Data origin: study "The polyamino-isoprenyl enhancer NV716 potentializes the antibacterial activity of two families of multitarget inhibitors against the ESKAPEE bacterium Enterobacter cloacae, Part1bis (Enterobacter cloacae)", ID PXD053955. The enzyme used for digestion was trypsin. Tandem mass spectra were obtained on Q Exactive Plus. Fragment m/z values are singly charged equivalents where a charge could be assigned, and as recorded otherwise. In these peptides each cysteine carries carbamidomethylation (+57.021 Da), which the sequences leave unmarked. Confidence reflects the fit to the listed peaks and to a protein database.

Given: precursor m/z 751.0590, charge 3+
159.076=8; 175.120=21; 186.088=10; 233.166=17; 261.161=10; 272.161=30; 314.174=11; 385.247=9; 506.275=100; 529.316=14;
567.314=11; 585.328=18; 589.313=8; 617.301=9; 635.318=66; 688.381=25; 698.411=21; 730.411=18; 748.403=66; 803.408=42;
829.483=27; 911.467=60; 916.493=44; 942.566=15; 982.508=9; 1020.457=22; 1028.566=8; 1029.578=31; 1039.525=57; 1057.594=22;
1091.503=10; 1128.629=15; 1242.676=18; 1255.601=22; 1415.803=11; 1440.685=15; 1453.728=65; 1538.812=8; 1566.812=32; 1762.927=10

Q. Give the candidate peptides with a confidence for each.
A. SALLAELLGQSEGAYIEPSFR (confident, 99%)

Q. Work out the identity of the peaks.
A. 159.08 (b2) | 175.12 (y1) | 186.09 (int. GQ) | 272.16 (b3) | 314.17 (int. LAE) | 385.25 (b4) | 506.28 (y4) | 567.31 (b6-H2O) | 585.33 (b6) | 635.32 (y5) | 698.41 (b7) | 748.40 (y6) | 911.47 (y7) | 982.51 (y8) | 1039.53 (y9) | 1255.60 (y11) | 1440.69 (y13)

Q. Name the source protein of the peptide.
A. Maltose O-acetyltransferase (maa, A0A7H8UJY1), residues 47 to 67.

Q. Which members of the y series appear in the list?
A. y1, y4, y5, y6, y7, y8, y9, y11 and y13.